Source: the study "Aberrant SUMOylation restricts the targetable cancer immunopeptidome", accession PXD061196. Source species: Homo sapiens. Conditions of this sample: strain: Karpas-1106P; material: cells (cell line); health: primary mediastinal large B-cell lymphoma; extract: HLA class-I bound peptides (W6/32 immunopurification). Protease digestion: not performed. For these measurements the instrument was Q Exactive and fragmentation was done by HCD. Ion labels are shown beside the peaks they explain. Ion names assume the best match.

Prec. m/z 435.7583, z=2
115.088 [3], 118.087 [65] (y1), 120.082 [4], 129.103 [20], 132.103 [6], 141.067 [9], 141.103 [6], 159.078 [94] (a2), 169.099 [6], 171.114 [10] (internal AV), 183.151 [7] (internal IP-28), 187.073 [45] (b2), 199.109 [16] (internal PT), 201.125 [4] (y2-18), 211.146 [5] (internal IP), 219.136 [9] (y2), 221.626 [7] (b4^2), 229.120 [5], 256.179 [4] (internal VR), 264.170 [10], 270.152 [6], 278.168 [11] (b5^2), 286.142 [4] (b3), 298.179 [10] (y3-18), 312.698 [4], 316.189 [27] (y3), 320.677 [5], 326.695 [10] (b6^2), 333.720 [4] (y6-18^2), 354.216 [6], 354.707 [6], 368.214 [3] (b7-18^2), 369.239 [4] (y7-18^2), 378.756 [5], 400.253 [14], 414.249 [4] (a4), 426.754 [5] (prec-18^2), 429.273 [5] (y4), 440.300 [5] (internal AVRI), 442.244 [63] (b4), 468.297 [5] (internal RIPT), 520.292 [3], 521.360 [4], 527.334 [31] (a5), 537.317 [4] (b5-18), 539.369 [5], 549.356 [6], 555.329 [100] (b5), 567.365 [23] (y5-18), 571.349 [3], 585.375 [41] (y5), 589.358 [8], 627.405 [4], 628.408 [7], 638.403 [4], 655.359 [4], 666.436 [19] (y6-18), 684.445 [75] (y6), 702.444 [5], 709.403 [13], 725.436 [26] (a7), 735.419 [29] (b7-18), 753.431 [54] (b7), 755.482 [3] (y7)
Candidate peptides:
  DAVRIPTV, almost certain, 99%
Mods: none
Molecular formula: C38H67N11O12
Calculated mass: 869.4971 Da
Mass error: +5.7 ppm
Explained intensity: 82%
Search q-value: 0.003
Protein: NHS-like protein 3 (NHSL3, Q9P206)
Residues: 193-200
Organism: Homo sapiens
Precursor neutral mass: 869.502 Da